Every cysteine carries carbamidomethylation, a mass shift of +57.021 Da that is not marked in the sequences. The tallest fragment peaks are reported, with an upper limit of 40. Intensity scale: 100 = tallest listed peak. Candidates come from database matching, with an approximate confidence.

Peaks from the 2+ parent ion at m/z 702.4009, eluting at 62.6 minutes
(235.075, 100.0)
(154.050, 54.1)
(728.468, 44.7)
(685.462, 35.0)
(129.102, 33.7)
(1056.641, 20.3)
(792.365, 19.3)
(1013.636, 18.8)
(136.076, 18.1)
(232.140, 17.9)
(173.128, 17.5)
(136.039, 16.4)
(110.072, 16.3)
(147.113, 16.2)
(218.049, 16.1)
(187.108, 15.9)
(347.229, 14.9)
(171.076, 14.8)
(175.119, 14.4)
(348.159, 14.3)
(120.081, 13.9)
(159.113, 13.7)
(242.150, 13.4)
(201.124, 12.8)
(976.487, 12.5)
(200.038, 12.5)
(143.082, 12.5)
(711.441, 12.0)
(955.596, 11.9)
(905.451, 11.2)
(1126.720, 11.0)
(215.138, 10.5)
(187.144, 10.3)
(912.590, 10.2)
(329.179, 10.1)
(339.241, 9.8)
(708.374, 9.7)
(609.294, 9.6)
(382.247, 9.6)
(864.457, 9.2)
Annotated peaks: 147.113: y1 | 347.229: y3 | 728.468: y6 | 955.596: y8 | 1056.641: y9 | 235.075: b2 | 348.159: b3 | 129.102: y1-H2O | 711.441: y6-NH3 | 171.076: b2-CH4SO | 329.179: internal ITN | 382.247: internal PLK(+43.01)
Peptide call: SM(+15.99)ITNLPLK(+43.01)SLK
P(correct): 0.90
Mods: oxidation on M2 and carbamylation on K9; Calculated monoisotopic mass: 1402.7854 Da; Precursor mass error: +1.3 ppm; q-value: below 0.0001; Organism: Dreissena polymorpha; Order not fixed by the main ion series: S1-M2, N5-L6, P7-K9, S10-L11

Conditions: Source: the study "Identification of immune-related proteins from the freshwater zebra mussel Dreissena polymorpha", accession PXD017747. Species sampled: Dreissena polymorpha. Peptides were generated by digestion with trypsin. Instrument | Q Exactive HF.